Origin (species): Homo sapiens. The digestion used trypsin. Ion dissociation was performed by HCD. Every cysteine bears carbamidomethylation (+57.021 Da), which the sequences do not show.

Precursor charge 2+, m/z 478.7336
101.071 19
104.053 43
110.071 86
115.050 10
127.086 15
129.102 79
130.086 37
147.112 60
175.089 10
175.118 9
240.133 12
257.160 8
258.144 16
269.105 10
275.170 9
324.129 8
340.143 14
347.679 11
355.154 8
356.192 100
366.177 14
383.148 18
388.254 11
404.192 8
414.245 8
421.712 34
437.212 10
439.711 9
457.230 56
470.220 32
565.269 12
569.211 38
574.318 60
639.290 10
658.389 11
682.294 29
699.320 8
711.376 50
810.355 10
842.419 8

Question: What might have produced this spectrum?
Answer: (carb)-AMHGELQK (0.99)

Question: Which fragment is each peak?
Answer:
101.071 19 imm Q
104.053 43 imm M
110.071 86 imm H
115.050 10 b(1)+
127.086 15 ?
129.102 79 y(1)-H2O+
130.086 37 y(1)-NH3+
147.112 60 y(1)+
175.089 10 ?
175.118 9 ?
240.133 12 ?
257.160 8 y(2)-H2O+
258.144 16 y(2)-NH3+
269.105 10 internal-MH
275.170 9 y(2)+
324.129 8 internal-HGE
340.143 14 ?
347.679 11 y(6)-NH3++
355.154 8 a(3)+
356.192 100 y(6)++
366.177 14 ?
383.148 18 b(3)+
388.254 11 y(3)+
404.192 8 ?
414.245 8 ?
421.712 34 y(7)++
437.212 10 internal-HGEL
439.711 9 ?
457.230 56 ?
470.220 32 parent-NH3++
565.269 12 ?
569.211 38 b(5)+
574.318 60 y(5)+
639.290 10 ?
658.389 11 ?
682.294 29 b(6)+
699.320 8 ?
711.376 50 y(6)+
810.355 10 b(7)+
842.419 8 y(7)+

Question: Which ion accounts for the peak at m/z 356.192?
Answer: The peak at m/z 356.192 is y(6)++: the last 6 residues (HGELQK), charge 2+.

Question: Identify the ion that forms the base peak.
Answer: m/z 356.192: y(6)++, the last 6 residues (HGELQK), charge 2+.

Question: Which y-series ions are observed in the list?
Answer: y1, y2, y3, y5, y6 and y7.